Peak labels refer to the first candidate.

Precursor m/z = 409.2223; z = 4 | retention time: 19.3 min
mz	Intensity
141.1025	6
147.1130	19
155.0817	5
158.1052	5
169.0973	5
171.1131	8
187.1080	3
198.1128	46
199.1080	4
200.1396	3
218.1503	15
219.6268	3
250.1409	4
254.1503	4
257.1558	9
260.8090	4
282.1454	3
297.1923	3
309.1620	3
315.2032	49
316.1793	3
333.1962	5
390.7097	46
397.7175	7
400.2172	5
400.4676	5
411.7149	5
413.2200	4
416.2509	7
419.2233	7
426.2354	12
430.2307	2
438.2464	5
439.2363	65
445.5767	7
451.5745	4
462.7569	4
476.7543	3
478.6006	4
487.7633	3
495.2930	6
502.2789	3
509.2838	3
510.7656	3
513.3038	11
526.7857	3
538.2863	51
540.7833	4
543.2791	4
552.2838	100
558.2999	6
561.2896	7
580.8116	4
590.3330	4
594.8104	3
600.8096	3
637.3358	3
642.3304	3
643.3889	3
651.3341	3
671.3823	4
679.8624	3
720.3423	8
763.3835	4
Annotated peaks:
  147.1130 y1 +K
  218.1503 y2 +A
  315.2032 y3 +P
  158.1052 y3++
  416.2509 y4 +T
  513.3038 y5 +P
  257.1558 y5++
  445.5767 y12+++
  478.6006 y13+++ +V
  502.2789 y14+++ +A
  561.2896 b10++
  200.1396 y2-H2O
  297.1923 y3-H2O
  495.2930 y5-H2O
  580.8116 y11-H2O++
  282.1454 b3-H2O
  438.2464 b4-H2O
  219.6268 b4-H2O++
  390.7097 b7-H2O++
  487.7633 b9-H2O++
  552.2838 b10-H2O++
  600.8096 b11-H2O++
  651.3341 b12-H2O++
  141.1025 PA-CO internal
  169.0973 PA internal
  171.1131 AV internal
  199.1080 PT internal
Ranked matches:
- EAVREGRPPEPTPAK (0.99)
Mass error: +1.1 ppm
Share of listed intensity explained: 53%
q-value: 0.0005
From protein: Serine/arginine repetitive matrix protein 2 (SRRM2, Q9UQ35)
Location: 2588-2602
Observed mass: 1632.860 Da
Order taken from the database: R4-E10

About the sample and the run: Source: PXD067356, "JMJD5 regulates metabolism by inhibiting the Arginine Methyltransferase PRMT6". The study's record names Homo sapiens and Mus musculus. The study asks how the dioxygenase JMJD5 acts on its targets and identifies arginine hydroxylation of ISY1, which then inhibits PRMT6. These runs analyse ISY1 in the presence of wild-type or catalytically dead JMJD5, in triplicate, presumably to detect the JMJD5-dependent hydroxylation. Protease for the digest: trypsin. For these measurements the instrument was Orbitrap Fusion Lumos and fragmentation was done by HCD.